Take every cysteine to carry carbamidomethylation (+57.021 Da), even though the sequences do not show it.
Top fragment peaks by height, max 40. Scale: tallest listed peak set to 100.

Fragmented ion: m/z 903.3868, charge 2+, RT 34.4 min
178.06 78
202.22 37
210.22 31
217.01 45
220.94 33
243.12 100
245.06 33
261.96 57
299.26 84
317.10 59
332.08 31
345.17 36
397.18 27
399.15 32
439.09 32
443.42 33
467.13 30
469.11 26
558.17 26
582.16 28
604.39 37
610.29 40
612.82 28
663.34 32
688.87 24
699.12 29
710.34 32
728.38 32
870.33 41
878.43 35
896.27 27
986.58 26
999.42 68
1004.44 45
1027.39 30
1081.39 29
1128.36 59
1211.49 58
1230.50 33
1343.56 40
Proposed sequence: TSQLTDHSEETNSDEL
Posterior probability: 90%
Mods: none
Chemical formula: C71H112N20O35
Cleavages seen: 6 of 15
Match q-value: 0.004
Cleavage: one end was not made by the enzyme
Fragment ions:
| m/z | ion |
|---|---|
| 317.10 | b3 |
| 688.87 | y12++ |
| 870.33 | b8 |
| 999.42 | b9 |
| 1128.36 | b10 |
| 1211.49 | b11-H2O |
| 1343.56 | b12 |

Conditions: Enzymatic digestion was performed using trypsin. Peptides were fragmented with HCD. Low-resolution MS/MS; allow 0.5 m/z on fragment masses.